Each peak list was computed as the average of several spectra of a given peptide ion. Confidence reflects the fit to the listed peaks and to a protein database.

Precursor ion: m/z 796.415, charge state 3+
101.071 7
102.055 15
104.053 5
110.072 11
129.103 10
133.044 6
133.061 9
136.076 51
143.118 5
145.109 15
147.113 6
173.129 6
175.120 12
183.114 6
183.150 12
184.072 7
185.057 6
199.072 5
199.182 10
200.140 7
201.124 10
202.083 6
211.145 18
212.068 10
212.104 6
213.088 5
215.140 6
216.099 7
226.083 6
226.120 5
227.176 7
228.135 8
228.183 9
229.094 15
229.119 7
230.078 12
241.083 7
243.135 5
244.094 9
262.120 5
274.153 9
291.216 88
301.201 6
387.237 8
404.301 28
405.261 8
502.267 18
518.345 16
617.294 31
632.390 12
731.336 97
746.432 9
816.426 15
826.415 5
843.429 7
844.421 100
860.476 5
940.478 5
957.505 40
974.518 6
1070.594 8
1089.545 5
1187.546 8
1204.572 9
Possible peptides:
1) [iTRAQ4plex]-EIDDNLLLLDDNNNNNIK[iTRAQ4plex] (99%)
Modifications: an iTRAQ 4-plex tag on the N-terminus and an iTRAQ 4-plex tag on K18
Annotation:
102.06  imm. E
145.11  tag ion
199.18  int. LL-CO
200.14  int. NL-CO
201.12  int. ID-CO
202.08  int. DN-CO
227.18  int. LL
228.14  int. NL
229.09  int. NN
229.12  int. ID
230.08  int. DN
274.15  b1
291.22  y1
387.24  b2
404.30  y2
502.27  b3
518.35  y3
617.29  b4
632.39  y4
731.34  b5
746.43  y5
816.43  a6
826.42  b6-H2O
844.42  b6
860.48  y6
940.48  b7-NH3
957.51  b7
974.52  y7
1070.59  b8
1089.55  y8
1187.55  y9-NH3
1204.57  y9

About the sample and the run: organism=Plasmodium falciparum. Fragmentation used: HCD.